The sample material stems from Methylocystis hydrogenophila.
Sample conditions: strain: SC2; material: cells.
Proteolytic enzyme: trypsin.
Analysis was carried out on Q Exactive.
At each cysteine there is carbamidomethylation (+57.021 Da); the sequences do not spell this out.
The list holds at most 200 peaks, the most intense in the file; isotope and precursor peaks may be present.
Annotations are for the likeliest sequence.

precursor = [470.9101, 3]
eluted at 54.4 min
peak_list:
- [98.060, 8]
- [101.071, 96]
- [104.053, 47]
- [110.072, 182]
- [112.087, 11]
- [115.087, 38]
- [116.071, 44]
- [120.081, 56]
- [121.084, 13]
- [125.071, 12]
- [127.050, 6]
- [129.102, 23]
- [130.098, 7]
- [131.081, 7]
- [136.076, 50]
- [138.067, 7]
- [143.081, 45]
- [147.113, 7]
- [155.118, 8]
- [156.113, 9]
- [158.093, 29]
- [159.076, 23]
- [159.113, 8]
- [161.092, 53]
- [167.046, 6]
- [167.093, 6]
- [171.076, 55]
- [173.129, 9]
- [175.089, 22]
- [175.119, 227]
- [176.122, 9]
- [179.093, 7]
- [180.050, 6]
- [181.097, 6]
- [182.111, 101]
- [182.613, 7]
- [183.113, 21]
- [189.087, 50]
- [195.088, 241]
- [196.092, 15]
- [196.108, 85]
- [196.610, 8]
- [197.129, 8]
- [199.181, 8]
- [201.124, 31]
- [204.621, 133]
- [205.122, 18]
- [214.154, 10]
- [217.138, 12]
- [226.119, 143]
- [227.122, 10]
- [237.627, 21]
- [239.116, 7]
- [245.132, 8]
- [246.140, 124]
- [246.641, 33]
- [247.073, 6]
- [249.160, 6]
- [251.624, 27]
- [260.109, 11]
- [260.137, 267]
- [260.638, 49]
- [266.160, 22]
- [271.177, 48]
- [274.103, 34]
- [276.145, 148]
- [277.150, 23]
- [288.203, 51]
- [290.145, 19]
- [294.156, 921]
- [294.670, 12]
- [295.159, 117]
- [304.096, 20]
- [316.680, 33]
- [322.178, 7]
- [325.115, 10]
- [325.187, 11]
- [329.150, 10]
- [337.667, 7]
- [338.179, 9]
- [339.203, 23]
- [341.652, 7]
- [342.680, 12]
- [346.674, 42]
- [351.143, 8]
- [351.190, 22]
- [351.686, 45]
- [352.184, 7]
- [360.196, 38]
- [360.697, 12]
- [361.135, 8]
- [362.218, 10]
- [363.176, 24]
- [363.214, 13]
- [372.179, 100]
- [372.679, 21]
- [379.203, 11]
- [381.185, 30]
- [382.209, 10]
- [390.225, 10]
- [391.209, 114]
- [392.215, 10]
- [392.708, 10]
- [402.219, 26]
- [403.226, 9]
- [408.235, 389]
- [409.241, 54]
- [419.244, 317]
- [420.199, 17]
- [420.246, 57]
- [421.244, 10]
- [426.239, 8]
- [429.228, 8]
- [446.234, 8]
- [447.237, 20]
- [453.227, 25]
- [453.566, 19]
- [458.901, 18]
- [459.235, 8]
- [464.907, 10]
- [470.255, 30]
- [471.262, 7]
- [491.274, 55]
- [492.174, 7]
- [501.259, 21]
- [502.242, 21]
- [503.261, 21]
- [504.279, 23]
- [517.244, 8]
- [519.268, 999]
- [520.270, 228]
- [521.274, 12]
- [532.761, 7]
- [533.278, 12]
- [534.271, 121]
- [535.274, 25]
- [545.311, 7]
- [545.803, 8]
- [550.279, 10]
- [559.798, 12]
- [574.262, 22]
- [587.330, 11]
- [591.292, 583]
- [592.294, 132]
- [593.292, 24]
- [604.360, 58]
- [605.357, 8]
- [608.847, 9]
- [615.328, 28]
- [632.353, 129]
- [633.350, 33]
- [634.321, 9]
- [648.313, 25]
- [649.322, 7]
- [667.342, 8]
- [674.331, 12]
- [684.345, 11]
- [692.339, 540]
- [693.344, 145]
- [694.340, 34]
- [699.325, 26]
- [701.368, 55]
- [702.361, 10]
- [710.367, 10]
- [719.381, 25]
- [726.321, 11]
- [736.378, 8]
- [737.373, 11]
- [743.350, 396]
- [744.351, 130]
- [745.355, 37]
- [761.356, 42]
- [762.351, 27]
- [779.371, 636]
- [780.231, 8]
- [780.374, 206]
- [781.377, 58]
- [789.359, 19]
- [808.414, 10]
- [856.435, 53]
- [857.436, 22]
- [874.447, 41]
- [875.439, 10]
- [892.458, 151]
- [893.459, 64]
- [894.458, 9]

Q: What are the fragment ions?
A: 175.12 y1 +R, 288.20 y2 +L, 419.24 y3 +M, 534.27 y4 +D, 591.29 y5 +G, 692.34 y6 +T, 346.67 y6^2, 779.37 y7 +S, 892.46 y8 +L, 195.09 b2 +HG, 294.16 b3 +V, 391.21 b4 +P, 196.11 b4^2, 519.27 b5 +Q, 260.14 b5^2, 632.35 b6 +L, 316.68 b6^2, 719.38 b7 +S, 360.20 b7^2, 158.09 y1-NH3, 271.18 y2-NH3, 402.22 y3-NH3, 517.24 y4-NH3, 574.26 y5-NH3, 674.33 y6-H2O, 337.67 y6-H2O^2, 761.36 y7-H2O, 381.19 y7-H2O^2, 874.45 y8-H2O, 550.28 y10-H2O^2, 276.15 b3-H2O, 501.26 b5-H2O, 502.24 b5-NH3, 251.62 b5-NH3^2, 615.33 b6-NH3, 701.37 b7-H2O, 702.36 b7-NH3, 351.19 b7-H2O^2, 351.69 b7-NH3^2, 167.09 a2, 266.16 a3, 363.21 a4, 491.27 a5, 604.36 a6, 464.91 p-H2O^3, 131.08 int TG-CO, 159.08 int TG, 161.09 int ST-CO, 171.08 int ST-H2O, 173.13 int LS-CO, 183.11 int LS-H2O, 189.09 int ST, 197.13 int VP, 201.12 int LS, 217.14 int ML-CO, 226.12 int PQ, 245.13 int ML, 247.07 int DM, 274.10 int TGD, 304.10 int GDM, 325.19 int VPQ, 339.20 int PQL, 361.14 int STGD, 382.21 int GVPQ, 101.07 Q immonium, 104.05 M immonium, 110.07 H immonium, 112.09 R-NH3 immonium, 176.12 y1 isotope, 196.09 b2 isotope, 196.61 b4^2 isotope, 227.12 int PQ isotope, 260.64 b5^2 isotope, 277.15 b3-H2O isotope, 295.16 b3 isotope, 360.70 b7^2 isotope, 392.22 b4 isotope, 420.25 y3 isotope, 520.27 b5 isotope, 521.27 b5 2nd isotope, 535.27 y4 isotope, 592.29 y5 isotope, 593.29 y5 2nd isotope, 605.36 a6 isotope, 693.34 y6 isotope, 780.37 y7 isotope, 781.38 y7 2nd isotope, 893.46 y8 isotope, 894.46 y8 2nd isotope

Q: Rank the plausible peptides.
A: HGVPQLSTGDMLR
Confidence in the match: confident, 99%

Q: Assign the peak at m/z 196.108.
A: That peak, m/z 196.108, is b4^2: the first 4 residues (HGVP), charge 2+.

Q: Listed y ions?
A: y1, y2, y3, y4, y5, y6, y7 and y8.

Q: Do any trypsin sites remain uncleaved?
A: None.